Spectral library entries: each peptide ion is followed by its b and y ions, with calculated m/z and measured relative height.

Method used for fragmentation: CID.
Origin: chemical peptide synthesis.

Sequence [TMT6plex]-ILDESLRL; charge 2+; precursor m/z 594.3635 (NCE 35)
288.203 2 y2
343.254 13 b1
401.287 2 y3
456.338 8 b2
488.319 26 y4
528.816 50 b7^2
571.365 100 b3
617.362 81 y5
700.408 26 b4
732.389 8 y6
787.440 14 b5
845.473 19 y7
900.524 10 b6

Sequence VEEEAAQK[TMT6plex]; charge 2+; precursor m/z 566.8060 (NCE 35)
229.118 12 b2
323.708 1 y4^2
358.161 10 b3
376.276 96 y1
388.229 6 y5^2
452.750 27 y6^2
487.203 26 b4
504.334 100 y2
517.272 6 y7^2
575.371 78 y3
629.278 50 b6
646.409 40 y4
757.336 41 b7
775.451 19 y5
904.494 11 y6

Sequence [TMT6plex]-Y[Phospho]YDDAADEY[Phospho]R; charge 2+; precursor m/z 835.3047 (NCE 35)
418.149 20 y2
460.163 2 y7^2
473.200 9 b1
547.191 28 y3
636.263 5 b2
662.218 11 y4
733.255 14 y5
751.290 51 b3
804.292 100 y6
866.317 71 b4
919.319 38 y7
937.354 13 b5
1008.391 14 b6
1034.346 4 y8
1123.418 40 b7
1197.410 8 y9
1252.461 15 b8
1495.490 5 b9